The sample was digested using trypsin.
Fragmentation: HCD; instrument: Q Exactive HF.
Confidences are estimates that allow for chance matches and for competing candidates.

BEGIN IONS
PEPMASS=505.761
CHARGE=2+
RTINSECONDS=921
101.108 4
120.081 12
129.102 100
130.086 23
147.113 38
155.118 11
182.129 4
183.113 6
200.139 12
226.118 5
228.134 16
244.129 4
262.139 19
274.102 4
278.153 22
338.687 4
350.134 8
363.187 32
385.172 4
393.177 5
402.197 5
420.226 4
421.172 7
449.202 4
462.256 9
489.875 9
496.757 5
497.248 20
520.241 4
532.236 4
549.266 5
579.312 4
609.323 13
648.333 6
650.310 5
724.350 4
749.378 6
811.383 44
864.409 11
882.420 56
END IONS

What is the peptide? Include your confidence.
  KASDFVTDK	99%

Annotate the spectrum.
101.108: a1; 120.081: F immonium; 129.102: y1-H2O; 130.086: y1-NH3; 147.113: y1; 182.129: b2-H2O; 183.113: b2-NH3; 200.139: b2; 244.129: y2-H2O; 262.139: y2; 274.102: int ASD; 350.134: int SDF; 363.187: y3; 385.172: b4-NH3; 402.197: b4; 421.172: int ASDF; 449.202: int SDFV; 462.256: y4; 496.757: precursor-H2O++; 497.248: precursor-NH3++; 532.236: b5-NH3; 549.266: b5; 609.323: y5; 648.333: b6; 724.350: y6; 749.378: b7; 811.383: y7; 864.409: b8; 882.420: y8

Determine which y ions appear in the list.
y1, y2, y3, y4, y5, y6, y7 and y8.